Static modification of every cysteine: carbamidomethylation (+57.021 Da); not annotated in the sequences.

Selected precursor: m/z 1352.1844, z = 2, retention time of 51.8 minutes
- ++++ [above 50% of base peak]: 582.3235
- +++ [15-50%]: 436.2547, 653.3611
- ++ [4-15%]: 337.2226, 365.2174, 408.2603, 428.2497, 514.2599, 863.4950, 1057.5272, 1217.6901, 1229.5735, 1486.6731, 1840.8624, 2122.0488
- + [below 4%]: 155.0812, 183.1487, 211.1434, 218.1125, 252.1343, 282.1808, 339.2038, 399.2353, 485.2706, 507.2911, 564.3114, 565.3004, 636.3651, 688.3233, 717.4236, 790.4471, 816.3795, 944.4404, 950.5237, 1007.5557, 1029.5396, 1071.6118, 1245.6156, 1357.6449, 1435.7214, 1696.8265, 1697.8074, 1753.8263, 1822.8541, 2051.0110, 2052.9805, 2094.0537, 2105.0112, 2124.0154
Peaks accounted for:
y2: 218.1125
y4: 428.2497
y5: 485.2706
y6: 582.3235
y7: 653.3611
y9: 863.4950
y10: 950.5237
y11: 1007.5557
y13: 1217.6901
b3: 399.2353
b4: 514.2599
b6: 688.3233
b7: 816.3795
b8: 944.4404
b9: 1057.5272
b11: 1229.5735
b12: 1357.6449
b13: 1486.6731
b15: 1696.8265
b16: 1753.8263
b17: 1840.8624
b19: 2051.0110
b20: 2122.0488
y6-NH3: 565.3004
b17-H2O: 1822.8541
b20-NH3: 2105.0112
a20: 2094.0537
internal PG: 155.0812
internal PL-CO: 183.1487
internal PL: 211.1434
internal PGP: 252.1343
internal PLA: 282.1808
internal LAPG: 339.2038
internal PGPL: 365.2174
internal PLAPG: 436.2547
Proposed sequence: RLEDSSQQLGDQEPLGSPLAPGPLAQ 99%
Elemental formula: C115H187N33O42 | Theoretical neutral mass: 2702.3511 Da | Mass error: +1.1 ppm | Explained intensity: 89% | Protein's organism: Homo sapiens | Stretches of unproven order: R1-E3, G10-D11, P14-L15, P18-L19, P23-L24, A25-Q26

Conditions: The sample was sourced from Homo sapiens. The fragments were produced by HCD.